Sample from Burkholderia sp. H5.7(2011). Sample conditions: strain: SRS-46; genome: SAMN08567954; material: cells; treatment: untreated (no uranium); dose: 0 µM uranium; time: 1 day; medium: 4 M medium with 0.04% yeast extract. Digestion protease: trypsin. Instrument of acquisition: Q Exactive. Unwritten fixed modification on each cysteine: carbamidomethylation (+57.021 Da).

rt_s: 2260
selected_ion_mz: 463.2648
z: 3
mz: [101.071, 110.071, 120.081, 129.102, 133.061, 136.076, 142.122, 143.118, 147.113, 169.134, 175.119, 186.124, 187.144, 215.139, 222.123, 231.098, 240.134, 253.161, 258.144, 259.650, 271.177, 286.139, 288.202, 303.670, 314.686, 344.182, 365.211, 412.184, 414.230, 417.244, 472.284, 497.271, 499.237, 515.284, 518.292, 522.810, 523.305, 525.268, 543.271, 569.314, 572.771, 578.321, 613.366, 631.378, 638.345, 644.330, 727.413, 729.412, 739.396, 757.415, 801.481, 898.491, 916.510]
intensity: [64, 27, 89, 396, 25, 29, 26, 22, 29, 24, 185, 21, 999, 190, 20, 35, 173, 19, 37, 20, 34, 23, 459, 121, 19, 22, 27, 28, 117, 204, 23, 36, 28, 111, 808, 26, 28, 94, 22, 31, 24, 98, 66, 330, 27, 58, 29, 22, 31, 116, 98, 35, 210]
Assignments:
* 175.119 = y1 +R
* 288.202 = y2 +L
* 417.244 = y3 +E
* 518.292 = y4 +T
* 259.650 = y4++
* 631.378 = y5 +L
* 801.481 = y7 +GL
* 916.510 = y8 +N(+0.98)
* 522.810 = y9++ +K
* 215.139 = b2 +TI
* 344.182 = b3 +E
* 472.284 = b4 +K
* 644.330 = b6 +N(+0.98)G
* 757.415 = b7 +L
* 271.177 = y2-NH3
* 613.366 = y5-H2O
* 898.491 = y8-H2O
* 578.321 = y10-H2O++
* 739.396 = b7-H2O
* 187.144 = a2
* 729.412 = a7
* 231.098 = internal TE
* 240.134 = internal EK-H2O
* 258.144 = internal EK
* 286.139 = internal N(+0.98)GL
Candidates:
#1 TIEKN(+0.98)GLLTELR (confident, 99%)
Calculated mass: 1386.7718 Da
Error: +0.5 ppm
Matched intensity: 74%
Bonds covered: 10 of 11
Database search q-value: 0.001
Measured neutral mass: 1386.773 Da
Residues the ladder does not order: T1-I2